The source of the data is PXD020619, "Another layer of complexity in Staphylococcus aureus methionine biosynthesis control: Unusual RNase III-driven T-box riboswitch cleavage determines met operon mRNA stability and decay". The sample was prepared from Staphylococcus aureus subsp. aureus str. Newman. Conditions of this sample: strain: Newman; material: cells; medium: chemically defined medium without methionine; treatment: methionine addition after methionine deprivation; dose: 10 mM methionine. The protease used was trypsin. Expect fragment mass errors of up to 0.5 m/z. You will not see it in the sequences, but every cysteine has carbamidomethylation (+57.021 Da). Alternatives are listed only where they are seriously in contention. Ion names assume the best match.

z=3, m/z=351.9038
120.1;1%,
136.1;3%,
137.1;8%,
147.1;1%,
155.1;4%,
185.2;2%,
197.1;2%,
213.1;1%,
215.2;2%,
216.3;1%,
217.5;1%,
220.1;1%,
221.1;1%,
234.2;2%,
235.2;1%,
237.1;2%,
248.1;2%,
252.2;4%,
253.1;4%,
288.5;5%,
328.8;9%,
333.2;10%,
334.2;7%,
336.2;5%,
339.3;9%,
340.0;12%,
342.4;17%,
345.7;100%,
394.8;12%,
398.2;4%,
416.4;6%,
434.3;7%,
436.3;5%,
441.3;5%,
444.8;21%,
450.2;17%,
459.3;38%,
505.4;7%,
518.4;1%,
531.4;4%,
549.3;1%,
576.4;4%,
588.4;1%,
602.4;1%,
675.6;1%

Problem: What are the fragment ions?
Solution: 345.7 precursor-H2O+++ | 459.3 y8++ | 450.2 b8++ or y8-H2O++ | 394.8 y7++ | 137.1 y1-H2O | 505.4 y4 | 434.3 y3 | 416.4 y3-H2O | 441.3 b8-H2O++ | 155.1 y1 | 253.1 y4++ | 576.4 y5 | 531.4 b5-H2O

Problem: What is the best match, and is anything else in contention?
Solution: K[Label:13C(6)15N(2)]EIVAALR[Label:13C(6)15N(4)]K[Label:13C(6)15N(2)]
Estimated confidence: 99%
Alternatives: nothing close

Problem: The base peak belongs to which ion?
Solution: Assignment for m/z 345.7: precursor-H2O+++, i.e. the whole peptide after loss of water.

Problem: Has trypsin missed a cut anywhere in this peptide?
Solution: None present.